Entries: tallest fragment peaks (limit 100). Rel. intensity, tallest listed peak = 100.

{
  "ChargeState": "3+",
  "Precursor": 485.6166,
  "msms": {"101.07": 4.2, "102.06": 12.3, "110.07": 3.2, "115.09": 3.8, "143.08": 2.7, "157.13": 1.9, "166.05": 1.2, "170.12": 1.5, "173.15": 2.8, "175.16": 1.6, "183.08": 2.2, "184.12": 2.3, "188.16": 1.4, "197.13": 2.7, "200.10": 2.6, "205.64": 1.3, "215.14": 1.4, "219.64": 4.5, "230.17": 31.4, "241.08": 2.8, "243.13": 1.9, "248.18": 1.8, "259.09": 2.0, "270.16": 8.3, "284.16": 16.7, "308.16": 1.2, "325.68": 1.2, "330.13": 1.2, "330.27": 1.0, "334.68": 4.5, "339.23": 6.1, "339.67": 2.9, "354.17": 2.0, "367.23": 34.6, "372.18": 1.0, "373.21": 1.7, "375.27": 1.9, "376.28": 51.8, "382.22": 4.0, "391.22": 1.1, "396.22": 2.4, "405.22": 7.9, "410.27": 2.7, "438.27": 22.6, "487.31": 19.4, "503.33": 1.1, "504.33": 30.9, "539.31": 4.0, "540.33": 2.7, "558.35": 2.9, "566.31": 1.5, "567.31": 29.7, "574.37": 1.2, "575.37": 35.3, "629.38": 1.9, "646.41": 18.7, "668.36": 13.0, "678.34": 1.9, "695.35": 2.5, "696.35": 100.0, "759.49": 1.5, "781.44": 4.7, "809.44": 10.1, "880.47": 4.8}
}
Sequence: [+229.1629]-HAEELAAQK[+229.1629] 99%
Modified residues: a TMT 6/10/11-plex tag on the N-terminus and a TMT 6/10/11-plex tag on K9
Theoretical neutral mass: 1453.8295 Da
Precursor error: -1.0 ppm
Explained intensity: 91%
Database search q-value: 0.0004
Species: Homo sapiens
Observed mass: 1453.828 Da
Peak annotations: y1 376.28, y2 504.33, y3 575.37, y4 646.41, y5 759.49, b1 367.23, b1(2+) 184.12, b2 438.27, b2(2+) 219.64, b3 567.31, b3(2+) 284.16, b4 696.35, b5 809.44, b5(2+) 405.22, b6 880.47, y2-17 487.31, y3-17 558.35, y4-17 629.38, b4-18 678.34, b4-18(2+) 339.67, b5-18(2+) 396.22, a1 339.23, a2 410.27, a3 539.31, a4 668.36, a5 781.44, internal-AA-28 115.09, internal-AA 143.08, internal-AQ 200.10, internal-EL-28 215.14, internal-EE-18 241.08, internal-EL 243.13, internal-EE 259.09, internal-AEE 330.13, internal-EEL-18 354.17, internal-EEL 372.18, Q immonium 101.07, E immonium 102.06, H immonium 110.07, intact tag 230.17

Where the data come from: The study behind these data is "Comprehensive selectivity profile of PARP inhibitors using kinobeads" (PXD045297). Material from Homo sapiens was analysed. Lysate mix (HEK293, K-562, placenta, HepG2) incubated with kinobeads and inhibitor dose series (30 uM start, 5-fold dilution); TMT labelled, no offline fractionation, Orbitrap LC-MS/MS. Experimental condition: material: lysate mix of HEK293, K-562, HepG2 cells and placenta; method: kinobeads pull-down, TMT labelled. Digestion of the proteins employed trypsin.